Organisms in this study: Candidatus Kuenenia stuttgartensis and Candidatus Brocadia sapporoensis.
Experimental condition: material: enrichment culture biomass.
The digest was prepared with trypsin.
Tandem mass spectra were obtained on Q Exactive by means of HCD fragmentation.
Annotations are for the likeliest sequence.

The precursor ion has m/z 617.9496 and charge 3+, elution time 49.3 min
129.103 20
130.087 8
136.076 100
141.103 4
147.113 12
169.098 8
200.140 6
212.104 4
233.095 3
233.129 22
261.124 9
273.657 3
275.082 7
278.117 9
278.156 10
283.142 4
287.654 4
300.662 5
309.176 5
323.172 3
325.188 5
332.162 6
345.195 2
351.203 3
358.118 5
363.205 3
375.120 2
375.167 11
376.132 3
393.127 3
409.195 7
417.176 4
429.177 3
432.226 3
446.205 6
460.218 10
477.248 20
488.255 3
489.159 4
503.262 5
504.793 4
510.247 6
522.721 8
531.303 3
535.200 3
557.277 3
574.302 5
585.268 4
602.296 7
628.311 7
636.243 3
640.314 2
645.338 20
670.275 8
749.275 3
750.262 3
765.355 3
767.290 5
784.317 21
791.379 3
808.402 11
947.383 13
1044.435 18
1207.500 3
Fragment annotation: y1+ (147.113), y2+ (278.156), y3+ (409.195), y4+ (510.247), y5+ (670.275), y6+ (784.317), y7+ (947.383), y8+ (1044.435), y8++ (522.721), y9+ (1207.500), b2+ (200.140), b3+ (363.205), b4+ (477.248), b5+ (574.302), b5++ (287.654), b6+ (645.338), b6++ (323.172), b7+ (808.402), y1-H2O+ (129.103), y1-NH3+ (130.087), y2-NH3+ (261.124), y6-NH3+ (767.290), b3-H2O+ (345.195), b4-NH3+ (460.218), b5-NH3+ (557.277), b6-NH3+ (628.311), b7-NH3+ (791.379), internal-PA-CO (141.103), internal-PA (169.098), internal-NP (212.104), internal-TM (233.095), internal-NC[Carbamidomethyl] (275.082), internal-YN (278.117), internal-NPA (283.142), internal-PAY (332.162), internal-NC[Carbamidomethyl]T-H2O (358.118), internal-C[Carbamidomethyl]TM-H2O (375.120), internal-YNP (375.167), internal-NC[Carbamidomethyl]T (376.132), internal-C[Carbamidomethyl]TM (393.127), internal-YNPA (446.205), internal-KYNP (503.262), internal-PYNC[Carbamidomethyl] (535.200), internal-PYNC[Carbamidomethyl]T (636.243), imm. Y (136.076)
Shortlist:
* AKYNPAYPYNC[Carbamidomethyl]TMMK 99%
Formula: C82H122N20O23S3
Mass error: +6.3 ppm
Matched intensity: 83%
Bonds covered: 13 of 14
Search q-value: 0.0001
Residues whose order the peaks leave open: A1-K2